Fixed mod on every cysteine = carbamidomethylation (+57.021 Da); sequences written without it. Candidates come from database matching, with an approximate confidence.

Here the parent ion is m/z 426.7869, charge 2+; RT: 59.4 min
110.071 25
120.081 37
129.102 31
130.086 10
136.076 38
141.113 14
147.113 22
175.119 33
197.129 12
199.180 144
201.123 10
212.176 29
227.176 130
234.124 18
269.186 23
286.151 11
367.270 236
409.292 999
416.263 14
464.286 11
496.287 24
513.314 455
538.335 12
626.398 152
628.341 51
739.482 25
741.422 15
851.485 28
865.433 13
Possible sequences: {"LLIPIQR": 0.99}
Calculated mass: 851.5593 Da
Precursor error: -0.0 ppm
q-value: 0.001
Observed mass: 851.559 Da
What each peak is: 513.314: y4+; 626.398: y5+; 199.180: a2+; 227.176: b2+; 175.119: y1+; 739.482: y6+; 496.287: y4-NH3+; 416.263: y3+; 286.151: y2-NH3+

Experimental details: Proteins were cut into peptides with trypsin. Instrument used: Orbitrap Exploris 480.